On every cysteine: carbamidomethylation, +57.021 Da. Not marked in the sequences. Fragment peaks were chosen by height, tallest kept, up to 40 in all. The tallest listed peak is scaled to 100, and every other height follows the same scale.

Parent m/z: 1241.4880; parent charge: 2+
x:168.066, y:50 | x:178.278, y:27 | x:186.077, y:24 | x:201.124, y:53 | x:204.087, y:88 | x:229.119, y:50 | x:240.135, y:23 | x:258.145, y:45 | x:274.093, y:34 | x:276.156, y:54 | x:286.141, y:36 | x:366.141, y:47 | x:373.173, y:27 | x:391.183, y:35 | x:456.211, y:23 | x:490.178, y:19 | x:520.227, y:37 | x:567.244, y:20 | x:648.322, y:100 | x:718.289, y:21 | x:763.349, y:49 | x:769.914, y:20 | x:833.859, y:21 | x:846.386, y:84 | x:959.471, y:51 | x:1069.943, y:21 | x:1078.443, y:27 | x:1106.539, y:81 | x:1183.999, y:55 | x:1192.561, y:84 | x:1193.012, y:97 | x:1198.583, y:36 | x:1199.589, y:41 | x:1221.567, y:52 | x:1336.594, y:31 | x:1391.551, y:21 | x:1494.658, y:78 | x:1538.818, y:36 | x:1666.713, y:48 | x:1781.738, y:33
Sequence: DLGSTEDGDGTDDFLT(+79.97)DKEDEK [99%]
Modifications: phosphorylation on T16
Monoisotopic mass: 2480.9592 Da
Mass error: +0.9 ppm
Intensity explained: 58%
Neutral mass: 2480.961 Da
Order not shown by the fragments: D1-L2, T5-D7, G8-T16, E21-K22
Peak labels: 276.156 y2, 391.183 y3, 520.227 y4, 648.322 y5, 763.349 y6, 229.119 b2, 286.141 b3, 373.173 b4, 718.289 b7, 846.386 y7-H3PO4, 959.471 y8-H3PO4, 1106.539 y9-H3PO4, 1221.567 y10-H3PO4, 1336.594 y11-H3PO4, 1494.658 y13-H3PO4, 1666.713 y15-H3PO4, 833.859 y15-H3PO4++, 1781.738 y16-H3PO4, 1078.443 y20-H3PO4++, 456.211 b5-H2O, 201.124 a2, 258.145 a3

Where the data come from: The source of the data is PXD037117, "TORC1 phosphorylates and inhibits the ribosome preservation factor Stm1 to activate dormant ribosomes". Species listed for the study: Saccharomyces cerevisiae and Homo sapiens. Conditions of this sample: extract: phosphopeptides (Fe(III)-IMAC enrichment). Measurements were performed with Orbitrap Fusion Lumos as the instrument.